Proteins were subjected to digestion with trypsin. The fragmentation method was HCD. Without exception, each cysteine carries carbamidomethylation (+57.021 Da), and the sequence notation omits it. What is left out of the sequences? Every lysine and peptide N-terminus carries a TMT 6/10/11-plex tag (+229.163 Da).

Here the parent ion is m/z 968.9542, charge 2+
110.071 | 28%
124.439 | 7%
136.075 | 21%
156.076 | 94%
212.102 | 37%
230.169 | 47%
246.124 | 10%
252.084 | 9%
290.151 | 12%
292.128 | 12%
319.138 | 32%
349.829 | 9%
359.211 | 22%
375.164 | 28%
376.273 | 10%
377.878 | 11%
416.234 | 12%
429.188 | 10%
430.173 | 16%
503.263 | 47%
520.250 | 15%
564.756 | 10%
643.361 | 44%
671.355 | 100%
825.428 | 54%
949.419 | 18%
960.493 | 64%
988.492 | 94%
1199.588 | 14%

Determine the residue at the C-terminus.
Histidine [H].

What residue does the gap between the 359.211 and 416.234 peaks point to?
Observed difference: 57.023. Matching residue: glycine (G). Residue mass: 57.021.

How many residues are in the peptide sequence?
Residues: 15.

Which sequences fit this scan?
EGSPAPGYPNYQQYH, 99%

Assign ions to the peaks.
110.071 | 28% [Imm-H]
124.439 | 7% [unassigned]
136.075 | 21% [Imm-Y]
156.076 | 94% [y1]
212.102 | 37% [internal PN]
230.169 | 47% [whole tag]
246.124 | 10% [unassigned]
252.084 | 9% [unassigned]
290.151 | 12% [unassigned]
292.128 | 12% [internal YQ]
319.138 | 32% [y2]
349.829 | 9% [unassigned]
359.211 | 22% [b1]
375.164 | 28% [internal YPN]
376.273 | 10% [unassigned]
377.878 | 11% [unassigned]
416.234 | 12% [b2]
429.188 | 10% [y3-18]
430.173 | 16% [y3-17]
503.263 | 47% [b3]
520.250 | 15% [unassigned]
564.756 | 10% [unassigned]
643.361 | 44% [a5]
671.355 | 100% [b5]
825.428 | 54% [b7]
949.419 | 18% [y7]
960.493 | 64% [a8]
988.492 | 94% [b8]
1199.588 | 14% [b10]

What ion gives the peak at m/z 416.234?
The signal at m/z 416.234 is annotated b2: the first 2 residues (EG), charge 1+.

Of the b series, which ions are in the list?
b1, b2, b3, b5, b7, b8 and b10.